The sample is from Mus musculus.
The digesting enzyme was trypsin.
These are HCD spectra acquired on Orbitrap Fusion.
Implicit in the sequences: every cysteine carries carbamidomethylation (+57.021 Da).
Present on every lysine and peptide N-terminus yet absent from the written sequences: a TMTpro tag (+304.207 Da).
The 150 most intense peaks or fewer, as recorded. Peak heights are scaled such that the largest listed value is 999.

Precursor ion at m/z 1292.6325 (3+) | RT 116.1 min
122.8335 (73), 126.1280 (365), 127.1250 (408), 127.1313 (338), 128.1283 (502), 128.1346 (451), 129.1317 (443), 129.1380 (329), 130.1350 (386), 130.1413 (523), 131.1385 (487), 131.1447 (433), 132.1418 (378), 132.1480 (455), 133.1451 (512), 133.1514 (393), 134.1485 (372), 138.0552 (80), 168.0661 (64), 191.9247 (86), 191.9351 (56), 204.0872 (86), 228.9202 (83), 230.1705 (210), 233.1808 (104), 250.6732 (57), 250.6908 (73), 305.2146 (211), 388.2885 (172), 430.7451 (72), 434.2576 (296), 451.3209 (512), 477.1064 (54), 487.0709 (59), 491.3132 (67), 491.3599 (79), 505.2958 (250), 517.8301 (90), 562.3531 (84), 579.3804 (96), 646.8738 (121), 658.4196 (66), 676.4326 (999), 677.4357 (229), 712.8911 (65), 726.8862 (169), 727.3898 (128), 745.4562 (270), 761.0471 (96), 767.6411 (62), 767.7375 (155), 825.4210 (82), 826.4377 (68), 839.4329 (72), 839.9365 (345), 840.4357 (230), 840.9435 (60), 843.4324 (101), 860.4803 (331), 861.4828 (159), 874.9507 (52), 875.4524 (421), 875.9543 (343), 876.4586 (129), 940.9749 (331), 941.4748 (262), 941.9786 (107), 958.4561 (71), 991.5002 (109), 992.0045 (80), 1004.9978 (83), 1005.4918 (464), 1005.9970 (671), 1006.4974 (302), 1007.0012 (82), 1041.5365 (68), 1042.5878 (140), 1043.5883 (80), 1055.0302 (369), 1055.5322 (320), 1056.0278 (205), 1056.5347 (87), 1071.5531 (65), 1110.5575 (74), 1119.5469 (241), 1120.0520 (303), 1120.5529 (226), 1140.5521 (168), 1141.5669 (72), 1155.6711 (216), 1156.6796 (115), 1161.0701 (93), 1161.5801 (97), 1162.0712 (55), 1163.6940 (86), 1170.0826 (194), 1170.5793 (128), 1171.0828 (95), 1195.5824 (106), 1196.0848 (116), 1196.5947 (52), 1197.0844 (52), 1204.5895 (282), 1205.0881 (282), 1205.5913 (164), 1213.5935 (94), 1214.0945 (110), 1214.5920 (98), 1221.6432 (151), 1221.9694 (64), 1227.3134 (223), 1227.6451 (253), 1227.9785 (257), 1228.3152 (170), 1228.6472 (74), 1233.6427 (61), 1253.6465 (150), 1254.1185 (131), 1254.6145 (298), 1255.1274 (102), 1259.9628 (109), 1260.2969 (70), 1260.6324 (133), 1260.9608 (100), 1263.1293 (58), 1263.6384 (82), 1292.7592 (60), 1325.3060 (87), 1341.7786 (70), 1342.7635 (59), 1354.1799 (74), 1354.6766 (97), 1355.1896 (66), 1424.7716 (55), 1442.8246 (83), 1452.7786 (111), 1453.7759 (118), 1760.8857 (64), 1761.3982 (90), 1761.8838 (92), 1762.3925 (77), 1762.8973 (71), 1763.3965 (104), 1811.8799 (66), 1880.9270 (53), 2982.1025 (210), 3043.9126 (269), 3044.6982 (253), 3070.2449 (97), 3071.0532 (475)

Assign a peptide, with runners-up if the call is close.
- EAPKEECPEAMEVETSVIS(+79.97)IDS(+79.97)PQK [confident, 98%]

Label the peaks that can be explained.
- 451.3209: y1 +K
- 579.3804: y2 +Q
- 676.4326: y3 +P
- 843.4324: y4 +S(+79.97)
- 958.4561: y5 +D
- 1071.5531: y6 +I
- 434.2576: b1 +E
- 505.2958: b2 +A
- 517.8301: b4²⁺ +PK
- 1163.6940: b5 +E
- 646.8738: b6²⁺ +E
- 1452.7786: b7 +C
- 726.8862: b7²⁺
- 839.9365: b9²⁺ +PE
- 875.4524: b10²⁺ +A
- 1880.9270: b11 +M
- 940.9749: b11²⁺
- 1005.4918: b12²⁺ +E
- 1055.0302: b13²⁺ +V
- 1119.5469: b14²⁺ +E
- 1170.0826: b15²⁺ +T
- 1213.5935: b16²⁺ +S
- 1263.1293: b17²⁺ +V
- 562.3531: y2-NH3
- 658.4196: y3-H2O
- 745.4562: y4-H3PO4
- 825.4210: y4-H2O
- 860.4803: y5-H3PO4
- 430.7451: y5-H3PO4²⁺
- 1253.6465: y8-H3PO4
- 1161.0701: b15-H2O²⁺
- 1204.5895: b16-H2O²⁺
- 1254.1185: b17-H2O²⁺
- 1254.6145: b17-NH3²⁺
- 1354.1799: b19-H3PO4²⁺
- 1424.7716: a7
- 1259.9628: prec-H3PO4³⁺
- 305.2146: whole tag
- 126.1280: reporter
- 127.1250: reporter
- 127.1313: reporter
- 128.1283: reporter
- 128.1346: reporter
- 129.1317: reporter
- 129.1380: reporter
- 130.1350: reporter
- 130.1413: reporter
- 131.1385: reporter
- 131.1447: reporter
- 132.1418: reporter
- 132.1480: reporter
- 133.1451: reporter
- 133.1514: reporter
- 134.1485: reporter
- 677.4357: y3 13C
- 727.3898: b7²⁺ 13C
- 840.4357: b9²⁺ 13C
- 840.9435: b9²⁺ 13C2
- 861.4828: y5-H3PO4 13C
- 875.9543: b10²⁺ 13C
- 876.4586: b10²⁺ 13C2
- 941.4748: b11²⁺ 13C
- 941.9786: b11²⁺ 13C2
- 1005.9970: b12²⁺ 13C
- 1006.4974: b12²⁺ 13C2
- 1007.0012: b12²⁺ 13C3
- 1055.5322: b13²⁺ 13C
- 1056.0278: b13²⁺ 13C2
- 1056.5347: b13²⁺ 13C3
- 1120.0520: b14²⁺ 13C
- 1120.5529: b14²⁺ 13C2
- 1161.5801: b15-H2O²⁺ 13C
- 1170.5793: b15²⁺ 13C
- 1171.0828: b15²⁺ 13C2
- 1205.0881: b16-H2O²⁺ 13C
- 1205.5913: b16-H2O²⁺ 13C2
- 1214.0945: b16²⁺ 13C
- 1214.5920: b16²⁺ 13C2
- 1260.2969: prec-H3PO4³⁺ 13C
- 1260.6324: prec-H3PO4³⁺ 13C2
- 1260.9608: prec-H3PO4³⁺ 13C3
- 1263.6384: b17²⁺ 13C
- 1354.6766: b19-H3PO4²⁺ 13C
- 1355.1896: b19-H3PO4²⁺ 13C2
- 1453.7759: b7 13C

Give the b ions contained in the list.
b1, b2, b4, b5, b6, b7, b9, b10, b11, b12, b13, b14, b15, b16 and b17.